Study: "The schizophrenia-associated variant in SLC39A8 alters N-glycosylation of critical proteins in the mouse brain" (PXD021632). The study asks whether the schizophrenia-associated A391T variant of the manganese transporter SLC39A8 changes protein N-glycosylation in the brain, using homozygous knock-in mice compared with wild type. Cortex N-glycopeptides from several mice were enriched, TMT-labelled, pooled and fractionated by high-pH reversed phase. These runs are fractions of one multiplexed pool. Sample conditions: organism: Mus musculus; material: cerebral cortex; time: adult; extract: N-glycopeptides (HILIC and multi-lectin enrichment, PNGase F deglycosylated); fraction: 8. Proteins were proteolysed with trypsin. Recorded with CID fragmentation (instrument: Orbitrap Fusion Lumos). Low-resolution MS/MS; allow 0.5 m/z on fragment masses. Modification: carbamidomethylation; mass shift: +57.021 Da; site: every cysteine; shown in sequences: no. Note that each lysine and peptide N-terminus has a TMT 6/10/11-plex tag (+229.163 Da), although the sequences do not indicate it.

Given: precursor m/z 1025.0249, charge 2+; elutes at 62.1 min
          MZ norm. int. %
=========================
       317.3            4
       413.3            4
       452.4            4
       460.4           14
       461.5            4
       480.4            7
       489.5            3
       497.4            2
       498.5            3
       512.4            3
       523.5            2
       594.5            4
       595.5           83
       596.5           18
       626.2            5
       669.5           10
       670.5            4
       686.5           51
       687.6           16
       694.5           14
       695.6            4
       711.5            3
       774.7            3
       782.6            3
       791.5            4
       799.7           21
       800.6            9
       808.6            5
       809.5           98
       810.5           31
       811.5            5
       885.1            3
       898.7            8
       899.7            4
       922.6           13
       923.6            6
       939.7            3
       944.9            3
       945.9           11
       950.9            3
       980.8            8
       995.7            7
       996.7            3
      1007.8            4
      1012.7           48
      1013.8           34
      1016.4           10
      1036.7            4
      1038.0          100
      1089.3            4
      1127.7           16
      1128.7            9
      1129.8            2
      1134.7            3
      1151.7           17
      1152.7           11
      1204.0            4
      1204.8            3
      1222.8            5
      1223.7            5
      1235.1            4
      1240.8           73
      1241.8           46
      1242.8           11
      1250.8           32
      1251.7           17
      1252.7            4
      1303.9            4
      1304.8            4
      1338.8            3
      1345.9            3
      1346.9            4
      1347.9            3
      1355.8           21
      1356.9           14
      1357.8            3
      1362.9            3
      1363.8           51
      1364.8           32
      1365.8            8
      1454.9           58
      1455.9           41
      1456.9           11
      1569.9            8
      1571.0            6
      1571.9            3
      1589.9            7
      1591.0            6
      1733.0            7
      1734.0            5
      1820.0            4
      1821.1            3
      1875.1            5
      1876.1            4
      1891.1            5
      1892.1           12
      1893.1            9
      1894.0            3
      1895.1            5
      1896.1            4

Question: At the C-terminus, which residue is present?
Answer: Arginine, symbol R.

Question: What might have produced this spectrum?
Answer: SYDVDLDNVLPEWVR
Match probability: 0.99

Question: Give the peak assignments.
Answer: 460.4: y3; 686.5: y5; 799.7: y6; 898.7: y7; 1012.7: y8; 1127.7: y9; 1240.8: y10; 1355.8: y11; 1454.9: y12; 1569.9: y13; 1733.0: y14; 317.3: b1; 480.4: b2; 595.5: b3; 694.5: b4; 809.5: b5; 922.6: b6; 1151.7: b8; 1250.8: b9; 1363.8: b10; 1589.9: b12; 1875.1: b14; 782.6: y6-NH3; 995.7: y8-NH3; 1338.8: y11-NH3; 791.5: b5-H2O; 1134.7: b8-NH3; 1345.9: b10-H2O; 1346.9: b10-NH3; 452.4: a2; 669.5: y5-NH3 or y11-H2O++; 1016.4: parent-H2O++; 461.5: y3 iso1; 596.5: b3 iso1; 687.6: y5 iso1; 695.6: b4 iso1; 800.6: y6 iso1; 810.5: b5 iso1; 899.7: y7 iso1; 923.6: b6 iso1; 996.7: y8-NH3 iso1; 1013.8: y8 iso1; 1128.7: y9 iso1; 1152.7: b8 iso1; 1241.8: y10 iso1; 1251.7: b9 iso1; 1347.9: b10-NH3 iso1; 1356.9: y11 iso1; 1364.8: b10 iso1; 1455.9: y12 iso1; 1571.0: y13 iso1; 1591.0: b12 iso1; 1734.0: y14 iso1; 1876.1: b14 iso1

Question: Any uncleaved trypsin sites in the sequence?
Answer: No missed sites.

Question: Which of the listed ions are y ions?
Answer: y3, y5, y6, y7, y8, y9, y10, y11, y12, y13 and y14.

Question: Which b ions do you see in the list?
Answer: b1, b2, b3, b4, b5, b6, b8, b9, b10, b12 and b14.

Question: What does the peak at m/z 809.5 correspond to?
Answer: m/z 809.5 corresponds to b5, i.e. the first 5 residues (SYDVD), charge 1+.